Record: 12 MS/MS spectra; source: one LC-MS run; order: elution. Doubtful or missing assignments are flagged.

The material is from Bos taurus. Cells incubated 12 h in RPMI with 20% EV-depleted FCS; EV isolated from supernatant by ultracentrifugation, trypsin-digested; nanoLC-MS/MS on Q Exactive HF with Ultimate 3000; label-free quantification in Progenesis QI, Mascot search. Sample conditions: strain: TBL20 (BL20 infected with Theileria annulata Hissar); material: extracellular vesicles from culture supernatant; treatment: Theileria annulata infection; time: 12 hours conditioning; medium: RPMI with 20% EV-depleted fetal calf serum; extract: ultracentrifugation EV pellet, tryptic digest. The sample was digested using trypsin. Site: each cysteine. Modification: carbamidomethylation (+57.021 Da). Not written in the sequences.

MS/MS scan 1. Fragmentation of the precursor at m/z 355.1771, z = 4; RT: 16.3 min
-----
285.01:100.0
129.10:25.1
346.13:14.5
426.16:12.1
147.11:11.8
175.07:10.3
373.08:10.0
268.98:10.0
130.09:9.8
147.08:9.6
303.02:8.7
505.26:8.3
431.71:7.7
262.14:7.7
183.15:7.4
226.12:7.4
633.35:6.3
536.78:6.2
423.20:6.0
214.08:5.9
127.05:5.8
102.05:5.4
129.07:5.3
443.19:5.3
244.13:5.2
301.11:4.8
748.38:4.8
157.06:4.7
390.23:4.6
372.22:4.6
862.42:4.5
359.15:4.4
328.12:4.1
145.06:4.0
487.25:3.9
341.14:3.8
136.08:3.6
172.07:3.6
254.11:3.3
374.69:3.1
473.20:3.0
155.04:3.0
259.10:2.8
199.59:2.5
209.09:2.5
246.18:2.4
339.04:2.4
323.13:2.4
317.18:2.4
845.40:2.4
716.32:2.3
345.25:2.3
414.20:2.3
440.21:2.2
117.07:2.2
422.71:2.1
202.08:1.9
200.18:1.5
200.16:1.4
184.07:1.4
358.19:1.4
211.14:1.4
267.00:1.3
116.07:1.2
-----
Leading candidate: SSGNPLNDKDKDK
Match confidence: 0.99
Modified residues: none | Protein's organism: Bos taurus
Ion assignments:
129.10  y_1-H2O
346.13  b_4
426.16  b_5-NH3
147.11  y_1
175.07  b_2
130.09  y_1-NH3
147.08  a_2
505.26  y_4
431.71  y_7++
262.14  y_2
633.35  y_5
536.78  y_9++
423.20  y_7-NH3++
214.08  b_3-H2O
443.19  b_5
244.13  y_2-H2O
748.38  y_6
157.06  b_2-H2O
390.23  y_3
372.22  y_3-H2O
862.42  y_7
359.15  internal DKD
328.12  b_4-H2O
487.25  y_4-H2O
374.69  y_6++
473.20  internal NDKD
259.10  internal SGN
317.18  y_5++
845.40  y_7-NH3
440.21  internal PLND
422.71  y_7-H2O++
358.19  y_9+++

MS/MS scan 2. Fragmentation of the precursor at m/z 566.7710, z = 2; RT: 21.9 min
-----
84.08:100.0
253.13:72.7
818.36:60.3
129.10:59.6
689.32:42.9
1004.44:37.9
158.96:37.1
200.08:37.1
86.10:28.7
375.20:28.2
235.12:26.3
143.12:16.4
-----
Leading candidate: KWEAAGDAER
Match confidence: 0.90
Modified residues: none
Ion assignments:
84.08  imm(K-NH3)
818.36  y_8
689.32  y_7
1004.44  y_9
375.20  y_3

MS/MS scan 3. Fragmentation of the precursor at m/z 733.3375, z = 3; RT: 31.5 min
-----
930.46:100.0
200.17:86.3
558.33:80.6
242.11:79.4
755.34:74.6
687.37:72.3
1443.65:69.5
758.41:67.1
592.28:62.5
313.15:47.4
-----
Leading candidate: (ac)-AQAAAHYPGACGAGDAETGKPR
Match confidence: 0.90
Modified residues: acetylation on the N-terminus | Protein's organism: Bos taurus
Ion assignments:
930.46  y_9
558.33  y_5
242.11  b_2
755.34  b_7
687.37  y_6
1443.65  y_15
758.41  y_7
592.28  b_6
313.15  b_3

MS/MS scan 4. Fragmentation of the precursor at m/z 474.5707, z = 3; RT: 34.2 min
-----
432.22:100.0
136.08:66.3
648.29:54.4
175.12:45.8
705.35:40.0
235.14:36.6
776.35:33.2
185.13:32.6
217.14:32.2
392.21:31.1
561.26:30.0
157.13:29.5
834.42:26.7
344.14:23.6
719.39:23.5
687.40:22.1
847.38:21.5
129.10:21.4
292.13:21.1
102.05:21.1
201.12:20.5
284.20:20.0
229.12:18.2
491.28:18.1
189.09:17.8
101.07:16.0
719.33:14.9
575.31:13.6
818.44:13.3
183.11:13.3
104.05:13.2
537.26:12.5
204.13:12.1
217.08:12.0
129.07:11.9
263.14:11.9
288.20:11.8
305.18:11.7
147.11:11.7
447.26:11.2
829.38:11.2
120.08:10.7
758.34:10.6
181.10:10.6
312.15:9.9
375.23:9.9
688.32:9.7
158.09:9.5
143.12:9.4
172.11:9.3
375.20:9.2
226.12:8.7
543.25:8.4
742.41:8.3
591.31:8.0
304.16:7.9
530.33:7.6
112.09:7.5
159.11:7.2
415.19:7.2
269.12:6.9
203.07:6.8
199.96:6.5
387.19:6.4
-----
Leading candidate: LAVYQAGASEGAER
Match confidence: 0.99
Modified residues: none
Ion assignments:
432.22  y_4
136.08  imm(Y)
648.29  y_6
175.12  y_1
235.14  internal VY-CO
776.35  y_8
185.13  b_2
561.26  y_5
157.13  a_2
847.38  y_9
292.13  internal YQ
102.05  imm(E)
284.20  b_3
189.09  internal SE-CO
101.07  imm(Q)
719.33  y_7
575.31  b_5
217.08  internal SE
129.07  internal AG
263.14  internal VY
447.26  b_4
829.38  y_9-H2O
758.34  y_8-H2O
158.09  y_1-NH3
375.20  y_3
543.25  y_5-H2O
304.16  y_2
112.09  imm(R-NH3)
415.19  y_4-NH3

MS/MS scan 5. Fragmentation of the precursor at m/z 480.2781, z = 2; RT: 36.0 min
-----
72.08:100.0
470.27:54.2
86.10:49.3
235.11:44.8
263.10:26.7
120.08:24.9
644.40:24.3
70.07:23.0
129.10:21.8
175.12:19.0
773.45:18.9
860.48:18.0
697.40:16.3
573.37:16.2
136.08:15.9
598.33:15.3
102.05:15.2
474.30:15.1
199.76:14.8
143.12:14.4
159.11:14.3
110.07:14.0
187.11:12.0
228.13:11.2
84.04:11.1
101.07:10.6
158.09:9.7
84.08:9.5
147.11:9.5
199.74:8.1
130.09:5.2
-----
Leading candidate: VSEAVVSIR
Match confidence: 0.50
Close rivals: VSEAVVSLR (0.50)
Ion assignments for the first candidate:
72.08  imm(V)
86.10  imm(L/I)
644.40  y_6
175.12  y_1
773.45  y_7
860.48  y_8
573.37  y_5
102.05  imm(E)
474.30  y_4
159.11  a_2
187.11  b_2
84.04  imm(E-H2O)
158.09  y_1-NH3

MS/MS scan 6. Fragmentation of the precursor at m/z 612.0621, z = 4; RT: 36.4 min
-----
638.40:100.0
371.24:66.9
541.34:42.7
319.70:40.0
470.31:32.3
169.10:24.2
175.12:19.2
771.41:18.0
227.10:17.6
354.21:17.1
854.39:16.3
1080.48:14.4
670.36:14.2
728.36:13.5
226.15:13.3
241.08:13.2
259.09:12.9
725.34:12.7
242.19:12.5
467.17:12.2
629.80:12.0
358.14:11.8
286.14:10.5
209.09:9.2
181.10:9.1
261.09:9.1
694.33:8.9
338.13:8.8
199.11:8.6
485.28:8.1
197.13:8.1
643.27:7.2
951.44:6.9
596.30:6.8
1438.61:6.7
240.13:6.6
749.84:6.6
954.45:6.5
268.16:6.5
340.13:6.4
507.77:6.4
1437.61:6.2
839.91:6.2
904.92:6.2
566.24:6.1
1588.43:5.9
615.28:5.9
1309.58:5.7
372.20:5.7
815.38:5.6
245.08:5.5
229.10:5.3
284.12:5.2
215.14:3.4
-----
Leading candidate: LKEPMEPEPKPEGSEEPAVPVR
Match confidence: 0.90
Modified residues: none
Ion assignments:
638.40  y_6
371.24  y_3
541.34  y_5
319.70  y_6++
470.31  y_4
169.10  internal PA
175.12  y_1
227.10  internal EP
354.21  y_3-NH3
728.36  b_6
226.15  internal PK
241.08  internal EE-H2O
259.09  internal EE
242.19  b_2
358.14  internal EPM
209.09  internal EP-H2O
261.09  internal ME
199.11  internal EP-CO
197.13  internal VP
596.30  internal PKPEGS
954.45  b_8
268.16  internal PAV
340.13  internal EPM-H2O
839.91  b_15++
229.10  internal PM
284.12  internal PEG

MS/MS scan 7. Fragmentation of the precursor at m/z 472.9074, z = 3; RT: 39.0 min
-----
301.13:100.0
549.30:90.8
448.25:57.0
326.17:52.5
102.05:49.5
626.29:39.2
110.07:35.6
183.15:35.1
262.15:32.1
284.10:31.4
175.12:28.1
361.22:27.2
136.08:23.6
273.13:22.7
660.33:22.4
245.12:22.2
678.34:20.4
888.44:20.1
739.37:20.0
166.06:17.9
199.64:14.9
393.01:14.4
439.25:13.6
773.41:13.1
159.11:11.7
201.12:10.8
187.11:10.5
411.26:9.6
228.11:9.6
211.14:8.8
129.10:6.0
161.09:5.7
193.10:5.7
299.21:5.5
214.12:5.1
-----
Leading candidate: YHPIDIETSVSR
Match confidence: 0.99
Modified residues: none | Protein's organism: Bos taurus
Ion assignments:
301.13  b_2
549.30  y_5
448.25  y_4
326.17  internal PID
102.05  imm(E)
626.29  b_5
110.07  imm(H)
183.15  internal PI-CO
262.15  y_2
175.12  y_1
361.22  y_3
136.08  imm(Y)
273.13  a_2
660.33  y_6-H2O
245.12  y_2-NH3
678.34  y_6
888.44  y_8-H2O
739.37  b_6
439.25  internal PIDI
773.41  y_7-H2O
159.11  internal SV-CO
187.11  internal SV
211.14  internal PI

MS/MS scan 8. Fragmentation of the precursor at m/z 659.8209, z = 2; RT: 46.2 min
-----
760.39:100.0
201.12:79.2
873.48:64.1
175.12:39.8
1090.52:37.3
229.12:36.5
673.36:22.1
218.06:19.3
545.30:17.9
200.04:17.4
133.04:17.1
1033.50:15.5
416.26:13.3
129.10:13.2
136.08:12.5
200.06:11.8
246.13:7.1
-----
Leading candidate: DLGCLSQEQLR
Match confidence: 0.99
Modified residues: only the fixed ones | Protein's organism: Bos taurus
Ion assignments:
760.39  y_6
201.12  a_2
873.48  y_7
175.12  y_1
1090.52  y_9
229.12  b_2
673.36  y_5
218.06  internal GC
545.30  y_4
133.04  imm(C(cam))
1033.50  y_8
416.26  y_3

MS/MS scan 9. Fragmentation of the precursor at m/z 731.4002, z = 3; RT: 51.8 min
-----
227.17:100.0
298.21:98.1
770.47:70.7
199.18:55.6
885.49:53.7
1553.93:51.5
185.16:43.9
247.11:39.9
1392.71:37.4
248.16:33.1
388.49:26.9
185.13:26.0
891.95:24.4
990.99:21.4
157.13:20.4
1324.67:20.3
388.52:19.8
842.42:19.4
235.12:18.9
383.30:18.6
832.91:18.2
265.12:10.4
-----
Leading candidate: ILAIVGTAESNSEHPLGAAITK
Match confidence: 0.60
Ion assignments:
227.17  b_2
298.21  b_3
770.47  y_8
199.18  a_2
248.16  y_2
185.13  internal LA
157.13  internal LA-CO
1324.67  y_13
235.12  internal HP
832.91  y_17-H2O++

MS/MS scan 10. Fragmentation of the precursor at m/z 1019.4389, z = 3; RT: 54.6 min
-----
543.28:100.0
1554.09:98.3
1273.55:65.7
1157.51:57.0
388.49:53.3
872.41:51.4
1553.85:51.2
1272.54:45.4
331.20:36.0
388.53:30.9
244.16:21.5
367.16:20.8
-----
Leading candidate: QPGTSENENWDLNDALDGGGNGGGASPDSPK
Match confidence: 0.60
Ion assignments:
543.28  y_5
1273.55  y_15 M+1
1157.51  y_14
872.41  y_10
1272.54  y_15
331.20  y_3
244.16  y_2
367.16  b_4-NH3

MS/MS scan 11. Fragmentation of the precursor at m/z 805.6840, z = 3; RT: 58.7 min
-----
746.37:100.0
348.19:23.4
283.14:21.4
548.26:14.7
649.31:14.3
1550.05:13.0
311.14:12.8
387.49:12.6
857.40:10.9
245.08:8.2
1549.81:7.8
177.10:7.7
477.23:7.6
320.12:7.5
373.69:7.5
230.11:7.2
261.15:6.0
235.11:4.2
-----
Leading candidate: FYFNGEYAGFDETQPTAESGGK
Match confidence: 0.90
Modified residues: none | Protein's organism: Bos taurus
Ion assignments:
746.37  y_8
348.19  y_4
283.14  a_2
548.26  y_6
649.31  y_7
311.14  b_2
857.40  y_9-NH3
245.08  internal DE
477.23  y_5
320.12  internal GFD
373.69  y_8++
230.11  y_5-H2O++
261.15  y_3
235.11  internal YA

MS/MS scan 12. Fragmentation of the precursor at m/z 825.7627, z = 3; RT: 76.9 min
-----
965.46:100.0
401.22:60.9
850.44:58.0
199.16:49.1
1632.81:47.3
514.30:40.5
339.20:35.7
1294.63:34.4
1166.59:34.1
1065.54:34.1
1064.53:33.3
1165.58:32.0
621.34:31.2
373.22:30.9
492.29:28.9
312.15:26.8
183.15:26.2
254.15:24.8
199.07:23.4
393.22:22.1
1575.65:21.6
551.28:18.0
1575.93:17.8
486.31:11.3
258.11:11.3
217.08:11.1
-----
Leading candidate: DTLPVGFIPIQETVDTQEVAFR
Match confidence: 0.90
Modified residues: none
Ion assignments:
965.46  y_8
401.22  internal PVGF
850.44  y_7
1632.81  y_14
514.30  internal PVGFI
339.20  internal PIQ
1294.63  y_11
1065.54  y_9 M+1
1064.53  y_9
1165.58  y_10
621.34  y_5
492.29  y_4
312.15  b_3-H2O
254.15  internal PVG
199.07  b_2-H2O
393.22  y_3
258.11  internal QE
217.08  b_2